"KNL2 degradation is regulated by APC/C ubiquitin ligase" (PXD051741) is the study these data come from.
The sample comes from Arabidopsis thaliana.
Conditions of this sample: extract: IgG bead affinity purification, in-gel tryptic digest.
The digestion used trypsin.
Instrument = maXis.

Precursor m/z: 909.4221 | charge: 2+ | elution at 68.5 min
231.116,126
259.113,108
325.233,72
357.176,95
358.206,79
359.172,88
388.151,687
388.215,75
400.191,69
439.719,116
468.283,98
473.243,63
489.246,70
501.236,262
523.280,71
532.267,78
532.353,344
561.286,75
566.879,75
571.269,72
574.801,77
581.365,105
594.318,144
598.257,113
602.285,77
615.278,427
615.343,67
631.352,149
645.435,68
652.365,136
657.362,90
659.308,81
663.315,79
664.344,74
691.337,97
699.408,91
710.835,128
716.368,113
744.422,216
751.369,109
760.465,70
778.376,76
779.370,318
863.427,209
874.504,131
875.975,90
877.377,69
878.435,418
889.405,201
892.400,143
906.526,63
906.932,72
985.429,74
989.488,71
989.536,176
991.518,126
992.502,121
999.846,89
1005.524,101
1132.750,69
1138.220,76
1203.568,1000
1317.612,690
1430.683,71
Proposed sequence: [Delta:H(2)C(2)]-TMEINPENSIMDELR
Estimated confidence: high
Other contenders: none found
Modified residues: an acetaldehyde adduct on the N-terminus
Monoisotopic mass: 1816.8335 Da
Precursor mass error: -2.1 ppm
Share of listed intensity explained: 44%
Assigned peaks:
532.267: y4
663.315: y5
863.427: y7
489.246: y8(2+)
1203.568: y10
602.285: y10(2+)
1317.612: y11
659.308: y11(2+)
1430.683: y12
259.113: b2
388.151: b3
501.236: b4
615.278: b5
598.257: b5-NH3
231.116: a2
473.243: a4
357.176: internal EIN